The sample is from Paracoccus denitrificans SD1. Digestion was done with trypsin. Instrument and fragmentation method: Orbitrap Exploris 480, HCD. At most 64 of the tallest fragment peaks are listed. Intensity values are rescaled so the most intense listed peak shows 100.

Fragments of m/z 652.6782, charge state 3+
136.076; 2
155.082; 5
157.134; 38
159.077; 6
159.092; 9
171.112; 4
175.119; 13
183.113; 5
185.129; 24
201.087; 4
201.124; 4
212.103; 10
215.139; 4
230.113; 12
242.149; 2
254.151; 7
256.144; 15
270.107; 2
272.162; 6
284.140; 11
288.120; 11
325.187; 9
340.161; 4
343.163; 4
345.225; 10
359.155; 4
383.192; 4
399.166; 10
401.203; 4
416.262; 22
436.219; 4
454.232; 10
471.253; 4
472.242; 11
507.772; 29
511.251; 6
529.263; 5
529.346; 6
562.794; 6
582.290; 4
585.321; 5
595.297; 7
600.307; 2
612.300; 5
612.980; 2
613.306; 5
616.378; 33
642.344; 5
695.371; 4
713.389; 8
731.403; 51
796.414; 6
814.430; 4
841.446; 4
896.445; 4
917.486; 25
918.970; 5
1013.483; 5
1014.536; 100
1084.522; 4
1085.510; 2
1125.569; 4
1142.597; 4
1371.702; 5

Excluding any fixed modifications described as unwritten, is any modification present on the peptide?
None to report.

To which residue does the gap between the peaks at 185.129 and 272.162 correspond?
Gap: 87.033 | Match: serine (S) | Residue mass: 87.032

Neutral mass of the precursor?
1955.013 Da [(m/z − 1.00728) × 3].

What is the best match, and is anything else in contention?
ALSAELGATQPWDSLAGLR (99%)

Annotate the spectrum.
{"y1+": 175.119, "y3+": 345.225, "y4+": 416.262, "y5+": 529.346, "y6+": 616.378, "y7+": 731.403, "y8+": 917.486, "y9+": 1014.536, "y9++": 507.772, "y10+": 1142.597, "y13+": 1371.702, "b2+": 185.129, "b3+": 272.162, "b5+": 472.242, "b6+": 585.321, "b7+": 642.344, "b8+": 713.389, "b9+": 814.430, "y10-NH3+": 1125.569, "y10-H2O++": 562.794, "b3-H2O+": 254.151, "b4-H2O+": 325.187, "b5-H2O+": 454.232, "b8-H2O+": 695.371, "b9-H2O+": 796.414, "a2+": 157.134, "internal SA": 159.077, "internal LG": 171.112, "internal LS-H2O": 183.113, "internal AE": 201.087, "internal LS": 201.124, "internal TQ-H2O": 212.103, "internal TQ": 230.113, "internal LGA": 242.149, "internal PW-CO": 256.144, "internal SAE-H2O": 270.107, "internal PW": 284.140, "internal SAE": 288.120, "internal PWD": 399.166, "internal LSAE": 401.203, "imm W": 159.092}

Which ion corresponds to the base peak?
The peak at m/z 1014.536 is the ion y9+, which here means the last 9 residues (PWDSLAGLR), charge 1+.

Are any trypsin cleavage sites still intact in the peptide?
Count: 0.